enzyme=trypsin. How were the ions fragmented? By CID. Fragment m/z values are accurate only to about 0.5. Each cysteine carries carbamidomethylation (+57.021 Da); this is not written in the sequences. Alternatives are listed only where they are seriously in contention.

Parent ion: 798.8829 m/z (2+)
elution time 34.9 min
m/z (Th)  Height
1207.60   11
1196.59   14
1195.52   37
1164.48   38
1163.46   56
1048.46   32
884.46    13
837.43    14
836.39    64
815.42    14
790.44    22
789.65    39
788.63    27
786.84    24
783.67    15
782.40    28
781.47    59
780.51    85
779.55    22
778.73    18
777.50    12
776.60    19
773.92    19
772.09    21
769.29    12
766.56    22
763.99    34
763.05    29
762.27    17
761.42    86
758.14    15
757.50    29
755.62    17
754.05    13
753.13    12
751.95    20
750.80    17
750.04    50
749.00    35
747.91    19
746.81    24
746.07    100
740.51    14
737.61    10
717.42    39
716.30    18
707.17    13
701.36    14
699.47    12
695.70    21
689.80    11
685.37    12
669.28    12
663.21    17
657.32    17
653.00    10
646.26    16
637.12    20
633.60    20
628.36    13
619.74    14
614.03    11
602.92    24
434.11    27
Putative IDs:
1) SAFSRPDSLSDATSR, probability 0.99
PTMs: none
Elemental formula: C65H105N21O26
Precursor mass error: -1.7 ppm
Share of listed intensity explained: 26%
Bonds covered: 5 of 14
Neutral mass: 1595.751 Da
Marked peaks: y4+ at 434.11; y11++ at 602.92; b6-H2O+ at 628.36; b6+ at 646.26; b7+ at 761.42; b7+ iso1 at 762.27; precursor-H2O++ at 789.65; y8+ at 836.39; y8+ iso1 at 837.43; y10+ at 1048.46; b11+ at 1163.46; b11+ iso1 at 1164.48